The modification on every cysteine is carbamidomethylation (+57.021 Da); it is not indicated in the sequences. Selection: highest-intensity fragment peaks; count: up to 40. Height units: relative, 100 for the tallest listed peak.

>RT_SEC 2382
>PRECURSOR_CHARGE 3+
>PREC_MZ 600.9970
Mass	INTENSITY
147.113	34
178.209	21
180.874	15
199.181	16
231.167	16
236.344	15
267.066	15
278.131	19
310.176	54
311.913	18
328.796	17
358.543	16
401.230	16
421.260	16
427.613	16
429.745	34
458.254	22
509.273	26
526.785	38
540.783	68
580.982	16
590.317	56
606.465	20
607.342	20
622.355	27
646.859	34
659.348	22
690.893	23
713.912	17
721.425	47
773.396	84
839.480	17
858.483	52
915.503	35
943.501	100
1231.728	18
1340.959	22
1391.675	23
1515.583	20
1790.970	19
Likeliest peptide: (ac)-RFELANIGHVIAQYK
Certainty: tentative, 55%
Alternatives: something else (tentative, 45%)
Ions assigned: 147.113 (y1 +K), 310.176 (y2 +Y), 509.273 (y4 +AQ), 622.355 (y5 +I), 721.425 (y6 +V), 858.483 (y7 +H), 429.745 (y7^2), 915.503 (y8 +G), 458.254 (y8^2), 607.342 (y11^2 +ANI), 659.348 (b5), 773.396 (b6 +N), 943.501 (b8 +IG), 540.783 (b9^2 +H), 590.317 (b10^2 +V), 646.859 (b11^2 +I)

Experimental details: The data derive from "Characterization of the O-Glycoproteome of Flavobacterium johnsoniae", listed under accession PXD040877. This one is from Flavobacterium johnsoniae UW101. Conditions of this sample: strain: UW101; extract: SDS-PAGE gel bands, trypsin digest. Peptides were generated by digestion with trypsin. The instrument in this experiment was Orbitrap Fusion Lumos.